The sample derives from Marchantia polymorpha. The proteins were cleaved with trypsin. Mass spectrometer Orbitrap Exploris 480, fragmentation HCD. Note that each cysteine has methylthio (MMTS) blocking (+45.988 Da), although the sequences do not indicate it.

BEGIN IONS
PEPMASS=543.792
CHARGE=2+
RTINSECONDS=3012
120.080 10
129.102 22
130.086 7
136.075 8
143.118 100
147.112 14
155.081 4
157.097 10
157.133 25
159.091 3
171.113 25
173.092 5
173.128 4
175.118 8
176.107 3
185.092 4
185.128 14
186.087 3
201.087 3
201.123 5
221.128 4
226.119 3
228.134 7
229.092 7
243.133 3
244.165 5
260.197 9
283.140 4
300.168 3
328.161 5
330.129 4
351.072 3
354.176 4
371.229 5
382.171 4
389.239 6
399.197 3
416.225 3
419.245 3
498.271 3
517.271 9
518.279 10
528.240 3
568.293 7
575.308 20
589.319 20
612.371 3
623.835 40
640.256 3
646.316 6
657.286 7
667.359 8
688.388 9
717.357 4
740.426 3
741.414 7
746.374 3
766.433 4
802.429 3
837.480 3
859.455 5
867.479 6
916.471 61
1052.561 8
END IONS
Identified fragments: y1 147.112, y2 260.197, y3 389.239, y4 518.279, y5 589.319, y6 688.388, y7 802.429, y8 859.455, y9 916.471, b2 171.113, b3 228.134, b5 399.197, b6 498.271, y1-H2O 129.102, y1-NH3 130.086, y3-H2O 371.229, b5-NH3 382.171, a2 143.118, int VG 157.097, int AE-CO 173.092, int AE 201.087, int GGN 229.092, int EL 243.133, int VGGN 328.161, int AEE 330.129
Likeliest peptide: AVGGNVAEELK
Estimated confidence: 99%
Formula: C46H79N13O17
Monoisotopic mass: 1085.5717 Da
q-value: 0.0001
Stretches of unproven order: A1-V2